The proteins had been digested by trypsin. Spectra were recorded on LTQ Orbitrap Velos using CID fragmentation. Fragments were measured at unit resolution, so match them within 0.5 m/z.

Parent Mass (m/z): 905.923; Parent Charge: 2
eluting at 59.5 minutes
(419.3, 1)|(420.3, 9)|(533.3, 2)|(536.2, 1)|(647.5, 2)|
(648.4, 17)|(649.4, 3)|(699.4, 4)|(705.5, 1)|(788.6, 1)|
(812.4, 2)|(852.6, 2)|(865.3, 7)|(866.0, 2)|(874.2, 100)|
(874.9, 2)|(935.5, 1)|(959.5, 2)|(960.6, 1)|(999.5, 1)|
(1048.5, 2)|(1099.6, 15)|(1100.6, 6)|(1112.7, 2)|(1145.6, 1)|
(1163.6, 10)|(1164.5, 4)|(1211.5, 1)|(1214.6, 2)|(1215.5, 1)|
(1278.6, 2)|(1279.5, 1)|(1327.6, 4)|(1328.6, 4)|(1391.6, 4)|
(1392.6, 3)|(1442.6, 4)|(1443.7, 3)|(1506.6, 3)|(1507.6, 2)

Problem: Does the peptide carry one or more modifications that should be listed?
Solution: Modified: yes (an iTRAQ 8-plex tag on the N-terminus, oxidation on M5 and carbamidomethylation on C10).

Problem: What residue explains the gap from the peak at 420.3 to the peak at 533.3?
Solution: Gap of 113.0 observed, consistent with residue mass 113.1 for leucine or isoleucine (L/I).

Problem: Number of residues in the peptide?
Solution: Peptide length = 12 residues.

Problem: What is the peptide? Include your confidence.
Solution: [iTRAQ8plex]-DLDGM[Oxidation]FIYNC[Carbamidomethyl]SR (99%)

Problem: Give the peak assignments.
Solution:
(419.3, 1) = ?|(420.3, 9) = b1+|(533.3, 2) = b2+|(536.2, 1) = ?|(647.5, 2) = ?|
(648.4, 17) = b3+|(649.4, 3) = b3+ M+1|(699.4, 4) = y5+|(705.5, 1) = ?|(788.6, 1) = ?|
(812.4, 2) = ?|(852.6, 2) = b5+|(865.3, 7) = ?|(866.0, 2) = ?|(874.2, 100) = ?|
(874.9, 2) = ?|(935.5, 1) = ?|(959.5, 2) = y7+|(960.6, 1) = y7+ M+1|(999.5, 1) = ?|
(1048.5, 2) = ?|(1099.6, 15) = ?|(1100.6, 6) = ?|(1112.7, 2) = b7+|(1145.6, 1) = ?|
(1163.6, 10) = y9+|(1164.5, 4) = y9+ M+1|(1211.5, 1) = ?|(1214.6, 2) = ?|(1215.5, 1) = ?|
(1278.6, 2) = ?|(1279.5, 1) = ?|(1327.6, 4) = ?|(1328.6, 4) = ?|(1391.6, 4) = y11+|
(1392.6, 3) = y11+ M+1|(1442.6, 4) = ?|(1443.7, 3) = ?|(1506.6, 3) = ?|(1507.6, 2) = ?

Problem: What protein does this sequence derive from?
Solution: MORC family CW-type zinc finger 2 (Morc2, A0A0G2JWF7, Rattus norvegicus), residues 378 to 389 (other genes whose proteins hold it: 1).